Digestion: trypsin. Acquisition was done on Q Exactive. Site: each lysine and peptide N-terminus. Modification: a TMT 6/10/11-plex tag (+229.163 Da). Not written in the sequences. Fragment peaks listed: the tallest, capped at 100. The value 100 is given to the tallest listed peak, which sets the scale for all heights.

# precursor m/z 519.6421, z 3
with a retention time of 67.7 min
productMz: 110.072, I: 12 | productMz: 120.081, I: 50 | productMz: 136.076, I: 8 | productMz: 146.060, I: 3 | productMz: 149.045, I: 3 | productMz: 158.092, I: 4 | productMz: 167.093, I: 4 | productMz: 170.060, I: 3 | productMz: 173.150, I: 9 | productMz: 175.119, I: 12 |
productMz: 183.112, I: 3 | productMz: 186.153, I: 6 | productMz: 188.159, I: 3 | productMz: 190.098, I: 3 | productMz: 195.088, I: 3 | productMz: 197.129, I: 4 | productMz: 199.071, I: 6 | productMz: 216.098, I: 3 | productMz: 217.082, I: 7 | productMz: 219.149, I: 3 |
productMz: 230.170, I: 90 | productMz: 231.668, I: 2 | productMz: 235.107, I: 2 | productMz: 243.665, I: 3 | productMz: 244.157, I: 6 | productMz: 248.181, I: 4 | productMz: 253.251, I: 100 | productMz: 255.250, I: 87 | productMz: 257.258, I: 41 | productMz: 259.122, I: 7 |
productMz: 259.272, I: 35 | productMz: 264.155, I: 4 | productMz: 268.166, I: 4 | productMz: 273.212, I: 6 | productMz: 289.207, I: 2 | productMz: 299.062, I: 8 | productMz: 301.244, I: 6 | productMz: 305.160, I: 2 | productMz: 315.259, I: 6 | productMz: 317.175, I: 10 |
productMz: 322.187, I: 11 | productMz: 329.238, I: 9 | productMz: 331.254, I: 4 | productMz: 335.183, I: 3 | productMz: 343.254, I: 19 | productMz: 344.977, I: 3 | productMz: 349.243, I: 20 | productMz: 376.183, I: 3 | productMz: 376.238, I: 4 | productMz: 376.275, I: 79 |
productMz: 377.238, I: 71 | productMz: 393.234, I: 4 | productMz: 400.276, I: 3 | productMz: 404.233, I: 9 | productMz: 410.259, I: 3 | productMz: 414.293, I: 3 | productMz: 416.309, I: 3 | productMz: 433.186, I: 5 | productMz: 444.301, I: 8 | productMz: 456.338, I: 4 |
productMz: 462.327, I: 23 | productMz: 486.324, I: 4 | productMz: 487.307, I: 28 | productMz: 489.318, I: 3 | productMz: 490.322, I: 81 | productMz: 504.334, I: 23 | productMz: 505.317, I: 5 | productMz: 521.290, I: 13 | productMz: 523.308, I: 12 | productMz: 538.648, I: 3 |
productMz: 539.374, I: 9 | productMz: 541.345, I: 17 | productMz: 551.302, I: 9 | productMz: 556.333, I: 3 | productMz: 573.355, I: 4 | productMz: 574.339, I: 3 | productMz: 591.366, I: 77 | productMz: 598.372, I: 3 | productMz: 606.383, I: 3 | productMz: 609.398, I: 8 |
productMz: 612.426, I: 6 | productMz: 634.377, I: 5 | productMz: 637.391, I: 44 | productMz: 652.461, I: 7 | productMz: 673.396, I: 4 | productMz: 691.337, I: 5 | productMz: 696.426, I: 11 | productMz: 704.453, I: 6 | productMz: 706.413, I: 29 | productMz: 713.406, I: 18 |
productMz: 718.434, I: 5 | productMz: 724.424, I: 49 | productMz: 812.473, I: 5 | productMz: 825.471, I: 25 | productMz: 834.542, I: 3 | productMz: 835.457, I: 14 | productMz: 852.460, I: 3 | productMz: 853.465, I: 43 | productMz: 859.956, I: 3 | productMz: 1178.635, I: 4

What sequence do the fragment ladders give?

Given a precursor m/z of 519.6421 and a charge of 3+, the neutral mass equals 1555.904 Da.

y-ion series, C-terminus onward, starting at 19.018 (water plus a proton):
y1 376.275: +357.257 = K(+229.16)
y2 504.334: +128.059 = Q
y3 591.366: +87.032 = S
y4 704.453: +113.087 = L/I
Whole peptide (MH+) minus the last y ion: 852.46 = an unresolved gap

b series read N-terminus first; origin at a proton (1.007):
b1 377.238: +376.231 = F with the terminal +229.16
b2 490.322: +113.084 = L/I
b3 637.391: +147.069 = F
b4 724.424: +87.033 = S
b5 853.465: +129.041 = E

Sequence matched: FIFSEISQK (theoretical mass 1555.902 Da). These steps cannot tell L from I.

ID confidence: 99%
Annotation: 120.081 Imm-F, 199.071 SE-H2O internal, 216.098 SQ internal, 217.082 SE internal, 230.170 cleaved tag, 235.107 FS internal, 244.157 y2-NH3(2+), 349.243 a1, 376.275 y1, 377.238 b1, 462.327 a2, 486.324 y2-H2O, 487.307 y2-NH3, 490.322 b2, 504.334 y2, 573.355 y3-H2O, 574.339 y3-NH3, 591.366 y3, 609.398 a3, 637.391 b3, 696.426 a4, 704.453 y4, 706.413 b4-H2O, 724.424 b4, 825.471 a5, 835.457 b5-H2O, 853.465 b5